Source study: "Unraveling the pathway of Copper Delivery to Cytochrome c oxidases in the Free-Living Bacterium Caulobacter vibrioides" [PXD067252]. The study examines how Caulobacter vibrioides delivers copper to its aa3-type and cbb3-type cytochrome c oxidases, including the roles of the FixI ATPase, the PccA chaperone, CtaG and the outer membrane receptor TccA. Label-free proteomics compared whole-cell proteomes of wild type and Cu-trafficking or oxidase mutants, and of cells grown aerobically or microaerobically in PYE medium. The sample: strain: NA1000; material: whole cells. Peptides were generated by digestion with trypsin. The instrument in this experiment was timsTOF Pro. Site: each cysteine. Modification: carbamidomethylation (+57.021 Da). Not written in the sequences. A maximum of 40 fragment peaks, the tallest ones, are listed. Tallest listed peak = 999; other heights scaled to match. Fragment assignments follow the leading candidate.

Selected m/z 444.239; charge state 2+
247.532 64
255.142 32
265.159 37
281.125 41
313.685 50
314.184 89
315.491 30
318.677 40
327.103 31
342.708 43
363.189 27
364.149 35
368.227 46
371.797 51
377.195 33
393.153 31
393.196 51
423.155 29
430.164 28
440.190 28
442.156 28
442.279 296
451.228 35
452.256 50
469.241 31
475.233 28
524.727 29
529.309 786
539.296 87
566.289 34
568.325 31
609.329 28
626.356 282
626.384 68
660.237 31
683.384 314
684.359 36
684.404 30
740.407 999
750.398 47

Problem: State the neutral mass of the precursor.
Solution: The m/z less the proton mass (1.00728), all multiplied by 2, is 886.463 Da.

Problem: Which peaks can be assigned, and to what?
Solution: 255.14 is y2-17 | 265.16 is y5^2 | 313.69 is y6^2 | 368.23 is y3-17 | 442.28 is y4 | 529.31 is y5 | 609.33 is y6-17 | 626.36 is y6 | 683.38 is y7 | 740.41 is y8

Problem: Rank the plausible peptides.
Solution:
  FGGPSGLPR (high)

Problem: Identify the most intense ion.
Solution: At m/z 740.407 the ion is y8, which denotes the last 8 residues (GGPSGLPR), charge 1+.

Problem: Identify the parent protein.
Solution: ABC-type transporter, permease component (CCNA_02172, A0A0H3C964), residues 65 to 73.

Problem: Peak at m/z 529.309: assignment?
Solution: Ion: y5. m/z: 529.309. Corresponds to the last 5 residues (SGLPR), charge 1+.

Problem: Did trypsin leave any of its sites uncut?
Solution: Zero.